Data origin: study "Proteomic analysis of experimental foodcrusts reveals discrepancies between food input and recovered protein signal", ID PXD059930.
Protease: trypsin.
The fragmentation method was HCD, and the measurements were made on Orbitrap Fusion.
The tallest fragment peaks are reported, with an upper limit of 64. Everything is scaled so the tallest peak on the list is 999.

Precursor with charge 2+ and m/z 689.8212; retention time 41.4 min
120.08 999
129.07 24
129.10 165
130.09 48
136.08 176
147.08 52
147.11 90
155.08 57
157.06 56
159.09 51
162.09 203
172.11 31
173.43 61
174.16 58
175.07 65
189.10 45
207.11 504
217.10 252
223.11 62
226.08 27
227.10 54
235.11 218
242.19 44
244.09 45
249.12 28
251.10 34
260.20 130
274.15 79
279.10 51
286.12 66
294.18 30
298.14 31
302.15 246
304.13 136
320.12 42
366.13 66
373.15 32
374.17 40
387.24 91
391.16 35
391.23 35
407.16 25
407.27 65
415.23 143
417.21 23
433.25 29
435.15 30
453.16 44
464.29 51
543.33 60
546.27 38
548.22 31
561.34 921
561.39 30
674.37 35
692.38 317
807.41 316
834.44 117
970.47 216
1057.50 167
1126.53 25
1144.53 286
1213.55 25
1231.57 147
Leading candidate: FSSSYDMPGFLK (99%)
Chemical formula: C64H91N13O19S | Intensity explained: 81% | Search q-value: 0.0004 | Taxon: Beta vulgaris | Measured neutral mass: 1377.628 Da | Stretches of unproven order: none
Matched peaks: 147.11 [y1+], 260.20 [y2+], 407.27 [y3+], 464.29 [y4+], 561.34 [y5+], 692.38 [y6+], 807.41 [y7+], 970.47 [y8+], 1057.50 [y9+], 1144.53 [y10+], 1231.57 [y11+], 235.11 [b2+], 129.10 [y1-H2O+], 130.09 [y1-NH3+], 242.19 [y2-H2O+], 1126.53 [y10-H2O+], 1213.55 [y11-H2O+], 217.10 [b2-H2O+], 304.13 [b3-H2O+], 391.16 [b4-H2O+], 207.11 [a2+], 147.08 [int. SS-CO], 155.08 [int. PG], 157.06 [int. SS-H2O], 175.07 [int. SS], 223.11 [int. SY-CO], 251.10 [int. SY], 279.10 [int. YD], 302.15 [int. PGF], 366.13 [int. SYD], 415.23 [int. PGFL], 453.16 [int. SSYD], 120.08 [imm F], 136.08 [imm Y]